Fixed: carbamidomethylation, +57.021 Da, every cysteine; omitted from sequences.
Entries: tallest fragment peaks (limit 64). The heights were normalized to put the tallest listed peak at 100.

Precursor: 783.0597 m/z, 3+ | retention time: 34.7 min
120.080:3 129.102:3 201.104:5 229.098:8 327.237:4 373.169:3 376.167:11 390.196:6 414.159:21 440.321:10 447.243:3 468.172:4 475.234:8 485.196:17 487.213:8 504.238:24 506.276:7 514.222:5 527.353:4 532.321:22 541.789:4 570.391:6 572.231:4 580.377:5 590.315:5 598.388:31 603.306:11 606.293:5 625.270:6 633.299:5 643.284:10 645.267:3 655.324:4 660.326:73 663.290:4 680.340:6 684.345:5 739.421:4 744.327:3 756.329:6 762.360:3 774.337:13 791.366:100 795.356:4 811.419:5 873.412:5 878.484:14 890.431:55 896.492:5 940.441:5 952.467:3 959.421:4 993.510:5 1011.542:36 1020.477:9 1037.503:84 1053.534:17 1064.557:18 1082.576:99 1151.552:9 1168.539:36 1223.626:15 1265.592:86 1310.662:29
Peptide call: KVVISAPSNDAPMFVMGVNNEK [confident]
PTMs: none; Formula: C102H167N27O32S2; Calculated monoisotopic mass: 2346.1712 Da; Precursor error: -5.9 ppm; Intensity explained: 82%; Backbone bonds with an ion: 14 of 21; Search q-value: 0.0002; Measured neutral mass: 2346.157 Da
Labelled peaks:
120.080 3 imm. F
129.102 3 y1-H2O+
201.104 5 int PM-CO
229.098 8 int PM
327.237 4 b3+
373.169 3 y3-NH3+
376.167 11 int PMF
390.196 6 y3+
414.159 21 int PSND
440.321 10 b4+
447.243 3 ?
468.172 4 ?
475.234 8 int PMFV
485.196 17 int PSNDA
487.213 8 y4-NH3+
504.238 24 y4+
506.276 7 b10++
514.222 5 ?
527.353 4 b5+
532.321 22 ?
541.789 4 b11++
570.391 6 a6+
572.231 4 ?
580.377 5 b6-H2O+
590.315 5 b12++
598.388 31 b6+
603.306 11 y5+
606.293 5 ?
625.270 6 ?
633.299 5 y11++
643.284 10 ?
645.267 3 ?
655.324 4 ?
660.326 73 y6+
663.290 4 int PMFVMG
680.340 6 ?
684.345 5 ?
739.421 4 ?
744.327 3 ?
756.329 6 ?
762.360 3 ?
774.337 13 y7-NH3+
791.366 100 y7+
795.356 4 ?
811.419 5 ?
873.412 5 y8-NH3+
878.484 14 ?
890.431 55 y8+
896.492 5 ?
940.441 5 ?
952.467 3 ?
959.421 4 ?
993.510 5 ?
1011.542 36 b10+
1020.477 9 y9-NH3+
1037.503 84 y9+
1053.534 17 ?
1064.557 18 b11-H2O+
1082.576 99 b11+
1151.552 9 ?
1168.539 36 y10+
1223.626 15 ?
1265.592 86 y11+
1310.662 29 b13+

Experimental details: In terms of species, the sample is from Polytomella sp. SAG 198.80. Sample conditions: strain: SAG 198.80; material: cells; medium: HAP medium with acetate (1 gC/L); time: exponential growth phase. Enzymatic digestion was performed using trypsin. The data come from Q Exactive HF.